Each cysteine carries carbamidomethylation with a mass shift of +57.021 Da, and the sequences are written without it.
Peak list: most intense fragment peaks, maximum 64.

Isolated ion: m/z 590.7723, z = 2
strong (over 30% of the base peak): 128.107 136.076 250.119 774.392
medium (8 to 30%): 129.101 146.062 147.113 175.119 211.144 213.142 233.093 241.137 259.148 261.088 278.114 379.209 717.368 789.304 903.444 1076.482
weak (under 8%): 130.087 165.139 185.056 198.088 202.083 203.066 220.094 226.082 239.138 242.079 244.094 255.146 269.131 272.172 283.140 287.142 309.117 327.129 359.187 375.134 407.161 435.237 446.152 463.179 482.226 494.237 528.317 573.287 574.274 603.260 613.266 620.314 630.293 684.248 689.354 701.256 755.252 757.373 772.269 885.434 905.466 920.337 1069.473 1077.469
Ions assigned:
ion	m/z
y1	175.12
y2	272.17
y3	435.24
y5	620.31
y6	717.37
y6(2+)	359.19
y7	774.39
b2	278.11
b3	407.16
y2-NH3	255.15
b2-NH3	261.09
a2	250.12
PGQ internal	283.14
immonium Y	136.08
Rank 1: NYEGPGQYPR
Certainty: 99%
Calculated mass: 1179.5309 Da
Matched intensity: 32%
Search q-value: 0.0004
Source protein: Phosphoglucomutase-2 (A0A8R2AMJ2)
Location: 490-499
Organism: Bombyx mori

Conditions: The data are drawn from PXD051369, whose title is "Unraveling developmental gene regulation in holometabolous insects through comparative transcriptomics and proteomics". This one is from Bombyx mori. Experimental condition: material: whole animal; time: egg, freshly laid (white); stage: egg. Proteins were proteolysed with trypsin. Note that the data were acquired on Orbitrap Exploris 480 with HCD fragmentation.